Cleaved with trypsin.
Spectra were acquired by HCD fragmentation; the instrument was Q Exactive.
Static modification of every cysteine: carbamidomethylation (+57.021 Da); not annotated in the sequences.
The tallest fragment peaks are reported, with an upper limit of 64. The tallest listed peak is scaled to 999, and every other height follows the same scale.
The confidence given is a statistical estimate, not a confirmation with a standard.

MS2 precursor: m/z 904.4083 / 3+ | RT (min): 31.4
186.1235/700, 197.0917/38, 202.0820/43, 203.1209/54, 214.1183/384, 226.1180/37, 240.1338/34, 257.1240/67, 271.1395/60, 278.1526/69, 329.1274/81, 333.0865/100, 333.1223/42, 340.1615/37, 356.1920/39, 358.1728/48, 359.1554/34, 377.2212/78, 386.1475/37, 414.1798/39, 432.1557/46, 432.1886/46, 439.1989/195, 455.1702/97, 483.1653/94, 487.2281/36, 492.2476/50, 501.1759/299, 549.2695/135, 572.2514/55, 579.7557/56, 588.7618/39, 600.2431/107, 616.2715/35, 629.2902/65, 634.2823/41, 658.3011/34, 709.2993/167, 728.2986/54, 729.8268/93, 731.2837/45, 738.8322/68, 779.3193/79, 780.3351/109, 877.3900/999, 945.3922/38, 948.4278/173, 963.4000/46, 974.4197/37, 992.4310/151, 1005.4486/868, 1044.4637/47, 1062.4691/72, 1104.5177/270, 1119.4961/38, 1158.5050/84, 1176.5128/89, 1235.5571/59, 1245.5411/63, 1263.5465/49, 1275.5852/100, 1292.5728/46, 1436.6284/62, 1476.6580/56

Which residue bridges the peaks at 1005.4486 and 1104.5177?
Between the peaks lies a gap of 99.0691, matching valine (V), for which the residue mass is 99.0684.

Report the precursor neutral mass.
In daltons, 2710.203, from (m/z − 1.00728) × 3.

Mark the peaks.
278.1526 is y2 +MK; 377.2212 is y3 +V; 492.2476 is y4 +D; 549.2695 is y5 +G; 709.2993 is y6 +C; 780.3351 is y7 +A; 948.4278 is y9 +AP; 1005.4486 is y10 +G; 1104.5177 is y11 +V; 1235.5571 is y12 +M; 1292.5728 is y13 +G; 1436.6284 is y15 +GS; 214.1183 is b2 +NV; 271.1395 is b3 +G; 358.1728 is b4 +S; 634.2823 is b6 +FE; 992.4310 is b9 +KDD; 1176.5128 is b11 +PS; 588.7618 is b11²⁺; 1275.5852 is b12 +V; 1476.6580 is b15 +GSG; 738.8322 is b15²⁺; 197.0917 is b2-NH3; 340.1615 is b4-H2O; 487.2281 is b5-H2O; 616.2715 is b6-H2O; 974.4197 is b9-H2O; 1158.5050 is b11-H2O; 579.7557 is b11-H2O²⁺; 629.2902 is b12-H2O²⁺; 729.8268 is b15-H2O²⁺; 186.1235 is a2; 202.0820 is internal GSG; 226.1180 is internal GAP; 240.1338 is internal APA; 329.1274 is internal PAC; 333.0865 is internal CGD; 333.1223 is internal GSGM; 359.1554 is internal KDD; 386.1475 is internal PACG; 432.1557 is internal CGDV; 501.1759 is internal PACGD; 600.2431 is internal PACGDV

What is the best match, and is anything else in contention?
1. NVGSFEKDDPSVGSGMVGAPACGDVMK: 0.99